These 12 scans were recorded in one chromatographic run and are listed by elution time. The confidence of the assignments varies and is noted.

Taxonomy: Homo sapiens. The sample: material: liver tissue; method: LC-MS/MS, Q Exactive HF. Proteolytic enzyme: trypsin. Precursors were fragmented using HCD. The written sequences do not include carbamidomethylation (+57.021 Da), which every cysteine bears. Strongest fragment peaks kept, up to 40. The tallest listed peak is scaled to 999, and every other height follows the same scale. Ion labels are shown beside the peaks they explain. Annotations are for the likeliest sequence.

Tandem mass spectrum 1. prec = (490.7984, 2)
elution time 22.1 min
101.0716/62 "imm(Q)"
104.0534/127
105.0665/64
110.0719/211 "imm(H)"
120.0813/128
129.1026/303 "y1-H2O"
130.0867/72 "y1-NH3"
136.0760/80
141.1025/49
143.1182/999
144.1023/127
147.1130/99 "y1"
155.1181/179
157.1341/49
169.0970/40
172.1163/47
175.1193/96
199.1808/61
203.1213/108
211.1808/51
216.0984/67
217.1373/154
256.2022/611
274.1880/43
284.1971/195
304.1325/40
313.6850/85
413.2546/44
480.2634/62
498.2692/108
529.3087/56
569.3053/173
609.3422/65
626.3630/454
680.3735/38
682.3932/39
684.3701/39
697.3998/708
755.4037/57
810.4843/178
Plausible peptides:
* (+42.01)-QLAKLHTK (0.60)
* another sequence or form (0.40)

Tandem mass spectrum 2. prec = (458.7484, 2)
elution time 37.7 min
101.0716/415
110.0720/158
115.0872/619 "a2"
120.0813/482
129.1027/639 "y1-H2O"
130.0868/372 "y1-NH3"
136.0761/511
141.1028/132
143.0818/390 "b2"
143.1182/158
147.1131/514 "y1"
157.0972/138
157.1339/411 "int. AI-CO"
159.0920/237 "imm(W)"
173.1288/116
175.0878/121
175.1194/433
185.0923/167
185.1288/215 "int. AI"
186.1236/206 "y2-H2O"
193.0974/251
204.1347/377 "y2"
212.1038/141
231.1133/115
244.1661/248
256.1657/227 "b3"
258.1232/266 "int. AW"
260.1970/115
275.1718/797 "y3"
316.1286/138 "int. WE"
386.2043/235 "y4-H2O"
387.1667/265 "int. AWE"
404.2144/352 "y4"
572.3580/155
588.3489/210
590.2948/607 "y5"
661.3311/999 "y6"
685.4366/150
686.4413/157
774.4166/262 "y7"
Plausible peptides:
* AAIAWEAGK (0.99)
Formula: C42H65N11O12

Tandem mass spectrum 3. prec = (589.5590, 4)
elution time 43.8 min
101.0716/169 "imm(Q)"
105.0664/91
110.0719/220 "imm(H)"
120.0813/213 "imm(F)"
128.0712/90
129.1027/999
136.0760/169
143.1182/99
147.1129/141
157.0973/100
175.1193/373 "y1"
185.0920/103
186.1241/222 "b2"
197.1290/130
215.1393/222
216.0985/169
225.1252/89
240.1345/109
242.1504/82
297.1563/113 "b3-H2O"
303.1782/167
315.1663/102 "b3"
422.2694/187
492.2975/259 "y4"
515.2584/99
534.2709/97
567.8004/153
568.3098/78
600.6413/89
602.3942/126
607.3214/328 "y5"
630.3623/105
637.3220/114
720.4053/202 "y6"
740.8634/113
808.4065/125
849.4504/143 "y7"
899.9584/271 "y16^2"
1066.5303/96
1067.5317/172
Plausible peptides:
* GKELQPGSHIQSDKEIDAFVR with an M+1 precursor (0.90)
Formula: C102H164N30O34

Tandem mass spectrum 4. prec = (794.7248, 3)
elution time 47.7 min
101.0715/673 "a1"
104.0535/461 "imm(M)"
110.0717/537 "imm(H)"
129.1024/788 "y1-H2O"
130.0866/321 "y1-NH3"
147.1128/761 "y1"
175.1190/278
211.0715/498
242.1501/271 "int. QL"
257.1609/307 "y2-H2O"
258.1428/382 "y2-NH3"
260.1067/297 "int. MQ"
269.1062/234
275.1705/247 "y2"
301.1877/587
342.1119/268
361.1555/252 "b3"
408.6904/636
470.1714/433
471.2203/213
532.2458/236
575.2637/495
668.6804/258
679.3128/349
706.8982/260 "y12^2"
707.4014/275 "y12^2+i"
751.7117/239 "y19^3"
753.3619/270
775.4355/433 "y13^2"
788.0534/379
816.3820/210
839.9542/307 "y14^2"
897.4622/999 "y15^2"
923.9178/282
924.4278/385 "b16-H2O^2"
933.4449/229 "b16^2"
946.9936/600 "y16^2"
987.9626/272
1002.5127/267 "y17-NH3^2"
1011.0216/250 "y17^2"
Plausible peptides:
* QTMQVDEHARPQTTLEQLQK with an M+1 precursor (0.80)
* Q(+0.98)TMQVDEHARPQTTLEQLQK (0.05)
* another sequence or form (0.15)

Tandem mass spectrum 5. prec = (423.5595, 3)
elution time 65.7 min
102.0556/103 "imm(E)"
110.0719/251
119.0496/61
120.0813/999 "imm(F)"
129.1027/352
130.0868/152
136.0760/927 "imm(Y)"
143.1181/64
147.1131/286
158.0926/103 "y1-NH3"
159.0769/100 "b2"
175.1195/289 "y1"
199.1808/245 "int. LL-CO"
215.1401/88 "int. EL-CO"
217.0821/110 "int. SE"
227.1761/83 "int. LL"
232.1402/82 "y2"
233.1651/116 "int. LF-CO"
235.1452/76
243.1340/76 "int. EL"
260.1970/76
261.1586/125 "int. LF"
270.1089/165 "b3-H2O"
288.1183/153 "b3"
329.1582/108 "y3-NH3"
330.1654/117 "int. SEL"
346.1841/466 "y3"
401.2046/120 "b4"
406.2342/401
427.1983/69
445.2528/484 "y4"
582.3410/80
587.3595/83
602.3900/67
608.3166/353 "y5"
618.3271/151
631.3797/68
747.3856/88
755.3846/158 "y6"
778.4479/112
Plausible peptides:
* ASELLFYVNGR (0.99)
Formula: C58H89N15O17

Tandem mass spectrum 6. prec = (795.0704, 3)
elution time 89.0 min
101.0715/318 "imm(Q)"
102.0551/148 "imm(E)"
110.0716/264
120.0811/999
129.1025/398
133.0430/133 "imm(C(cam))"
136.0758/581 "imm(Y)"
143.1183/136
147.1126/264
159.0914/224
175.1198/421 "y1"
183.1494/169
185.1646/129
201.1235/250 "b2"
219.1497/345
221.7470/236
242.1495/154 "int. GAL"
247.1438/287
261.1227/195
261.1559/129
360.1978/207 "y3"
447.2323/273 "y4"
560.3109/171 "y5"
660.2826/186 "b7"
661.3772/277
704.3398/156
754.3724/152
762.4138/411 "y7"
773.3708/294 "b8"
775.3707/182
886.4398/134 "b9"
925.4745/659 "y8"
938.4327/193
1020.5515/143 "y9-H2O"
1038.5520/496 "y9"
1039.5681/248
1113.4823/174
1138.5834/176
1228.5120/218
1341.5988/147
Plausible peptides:
* LSEDSGALIQCAVLYTTISGQR with an M+1 precursor (0.90)
Formula: C101H168N28O36S

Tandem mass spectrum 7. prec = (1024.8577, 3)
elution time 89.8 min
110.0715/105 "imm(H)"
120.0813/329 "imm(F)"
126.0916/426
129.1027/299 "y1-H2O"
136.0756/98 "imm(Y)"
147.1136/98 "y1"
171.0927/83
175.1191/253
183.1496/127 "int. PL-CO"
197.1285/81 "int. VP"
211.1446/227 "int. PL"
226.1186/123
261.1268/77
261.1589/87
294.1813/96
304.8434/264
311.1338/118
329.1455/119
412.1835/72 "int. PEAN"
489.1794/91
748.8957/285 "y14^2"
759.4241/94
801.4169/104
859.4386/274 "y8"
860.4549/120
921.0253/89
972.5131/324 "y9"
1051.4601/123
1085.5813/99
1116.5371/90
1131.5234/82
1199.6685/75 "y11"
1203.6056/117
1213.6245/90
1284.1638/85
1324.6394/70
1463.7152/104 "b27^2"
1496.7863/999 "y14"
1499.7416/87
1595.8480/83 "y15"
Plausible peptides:
* (+42.01)-ASSTCPLTFENVKVPEANILGQIGHGYK (0.55)
* another sequence or form (0.45)

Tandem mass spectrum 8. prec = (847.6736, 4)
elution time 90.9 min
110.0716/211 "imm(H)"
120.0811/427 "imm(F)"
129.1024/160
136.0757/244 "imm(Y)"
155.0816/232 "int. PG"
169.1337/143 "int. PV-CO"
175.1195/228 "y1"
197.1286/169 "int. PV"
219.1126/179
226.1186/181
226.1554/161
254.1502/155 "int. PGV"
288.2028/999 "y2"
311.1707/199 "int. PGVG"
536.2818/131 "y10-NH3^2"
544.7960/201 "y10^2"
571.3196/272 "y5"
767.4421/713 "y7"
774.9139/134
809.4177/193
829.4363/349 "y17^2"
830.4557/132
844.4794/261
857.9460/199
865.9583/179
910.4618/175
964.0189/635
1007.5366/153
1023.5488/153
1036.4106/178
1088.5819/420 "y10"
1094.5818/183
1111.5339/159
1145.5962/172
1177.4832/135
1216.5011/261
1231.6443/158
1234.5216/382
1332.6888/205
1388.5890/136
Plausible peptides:
* (+42.01)-CFYLSHTSPTPGVGALGAALDAAPSHPVPADLR (0.60)
* another sequence or form (0.40)

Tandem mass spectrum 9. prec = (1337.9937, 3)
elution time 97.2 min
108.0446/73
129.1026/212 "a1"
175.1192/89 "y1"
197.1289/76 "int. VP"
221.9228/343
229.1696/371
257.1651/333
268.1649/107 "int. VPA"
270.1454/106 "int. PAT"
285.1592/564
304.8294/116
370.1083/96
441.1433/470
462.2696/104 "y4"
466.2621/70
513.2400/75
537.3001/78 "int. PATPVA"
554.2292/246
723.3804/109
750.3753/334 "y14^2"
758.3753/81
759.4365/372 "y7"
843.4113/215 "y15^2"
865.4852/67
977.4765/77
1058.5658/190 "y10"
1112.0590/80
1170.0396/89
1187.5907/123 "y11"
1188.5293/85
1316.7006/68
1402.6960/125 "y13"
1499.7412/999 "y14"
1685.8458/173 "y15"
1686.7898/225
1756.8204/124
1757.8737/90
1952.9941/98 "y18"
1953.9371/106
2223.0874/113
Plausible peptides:
* (+43.01)-LFATEATSDWLNANNVPATPVAWPSQEGQNPSLSSIR (0.90)
Formula: C176H267N49O59

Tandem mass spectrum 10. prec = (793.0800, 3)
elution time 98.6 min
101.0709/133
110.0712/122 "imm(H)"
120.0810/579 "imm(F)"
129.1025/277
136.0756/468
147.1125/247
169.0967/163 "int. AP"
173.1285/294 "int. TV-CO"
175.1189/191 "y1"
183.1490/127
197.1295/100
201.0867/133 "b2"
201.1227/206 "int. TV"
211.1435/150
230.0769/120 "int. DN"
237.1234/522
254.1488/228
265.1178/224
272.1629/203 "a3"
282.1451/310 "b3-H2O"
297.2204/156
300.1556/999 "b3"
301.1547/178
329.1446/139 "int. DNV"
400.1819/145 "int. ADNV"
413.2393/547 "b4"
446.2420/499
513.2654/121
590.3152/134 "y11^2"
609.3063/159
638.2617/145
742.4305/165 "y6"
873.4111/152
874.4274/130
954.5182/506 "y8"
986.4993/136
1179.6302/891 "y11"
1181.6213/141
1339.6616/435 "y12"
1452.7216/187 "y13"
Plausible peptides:
* (+42.01)-GTVLLADNVICPGAPDFLAHVR (0.90)
Formula: C106H169N29O31S

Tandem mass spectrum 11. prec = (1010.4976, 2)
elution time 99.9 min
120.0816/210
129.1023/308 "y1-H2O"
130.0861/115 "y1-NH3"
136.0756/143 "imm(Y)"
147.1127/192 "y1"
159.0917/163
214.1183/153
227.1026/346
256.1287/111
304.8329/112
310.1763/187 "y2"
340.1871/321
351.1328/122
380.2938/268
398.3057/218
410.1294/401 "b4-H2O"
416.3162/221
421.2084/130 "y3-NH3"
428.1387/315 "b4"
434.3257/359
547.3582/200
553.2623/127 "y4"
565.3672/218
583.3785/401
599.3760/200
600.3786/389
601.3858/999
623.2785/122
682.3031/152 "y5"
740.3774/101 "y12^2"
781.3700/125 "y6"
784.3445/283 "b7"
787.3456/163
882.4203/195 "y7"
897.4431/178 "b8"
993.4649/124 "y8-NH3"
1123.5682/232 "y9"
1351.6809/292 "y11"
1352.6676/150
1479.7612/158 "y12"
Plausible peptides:
* (-17.03)-QDNSIKDLLQTVEDQYK (0.99)
Formula: C87H138N22O33

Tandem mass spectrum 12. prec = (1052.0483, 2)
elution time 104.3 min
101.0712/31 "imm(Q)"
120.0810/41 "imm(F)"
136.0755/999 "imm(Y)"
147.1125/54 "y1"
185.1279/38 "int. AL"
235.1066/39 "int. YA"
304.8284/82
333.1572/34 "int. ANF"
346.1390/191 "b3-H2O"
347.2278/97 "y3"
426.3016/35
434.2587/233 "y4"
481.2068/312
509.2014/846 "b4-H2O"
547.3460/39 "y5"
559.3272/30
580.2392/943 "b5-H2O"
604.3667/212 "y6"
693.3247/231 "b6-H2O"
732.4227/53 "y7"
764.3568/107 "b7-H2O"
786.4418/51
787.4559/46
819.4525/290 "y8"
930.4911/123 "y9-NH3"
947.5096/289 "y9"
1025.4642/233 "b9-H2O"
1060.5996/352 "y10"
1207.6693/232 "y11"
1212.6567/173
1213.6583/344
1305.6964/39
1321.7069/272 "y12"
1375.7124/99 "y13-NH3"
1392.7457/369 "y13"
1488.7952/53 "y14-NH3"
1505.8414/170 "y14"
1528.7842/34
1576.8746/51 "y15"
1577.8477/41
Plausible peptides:
* Q(+0.98)YAYALANFIQSQGISSLK (0.75)
* QYAYALANFIQSQGISSLK with an M+1 precursor (0.15)